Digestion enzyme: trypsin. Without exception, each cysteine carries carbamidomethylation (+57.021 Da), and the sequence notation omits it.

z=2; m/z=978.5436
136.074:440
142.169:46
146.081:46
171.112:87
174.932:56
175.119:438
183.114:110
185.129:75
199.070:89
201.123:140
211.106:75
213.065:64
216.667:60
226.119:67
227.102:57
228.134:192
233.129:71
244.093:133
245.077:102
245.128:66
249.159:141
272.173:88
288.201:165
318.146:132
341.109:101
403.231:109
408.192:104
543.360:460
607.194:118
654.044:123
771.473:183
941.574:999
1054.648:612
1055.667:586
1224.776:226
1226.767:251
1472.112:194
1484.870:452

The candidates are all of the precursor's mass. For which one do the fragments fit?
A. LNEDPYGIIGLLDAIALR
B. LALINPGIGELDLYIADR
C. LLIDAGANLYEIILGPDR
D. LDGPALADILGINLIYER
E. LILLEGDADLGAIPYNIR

LNEDPYGIIGLLDAIALR, listed as A.

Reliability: firm
Fragment assignments:
ion	m/z
immonium Y	136.074
internal GI	171.112
y1	175.119
internal AI	185.129
b2-NH3	211.106
b2	228.134
internal NE	244.093
internal ED	245.077
y2	288.201
internal PYG	318.146
y5	543.360
y7	771.473
y9	941.574
y10	1054.648
y12	1224.776
y14	1484.870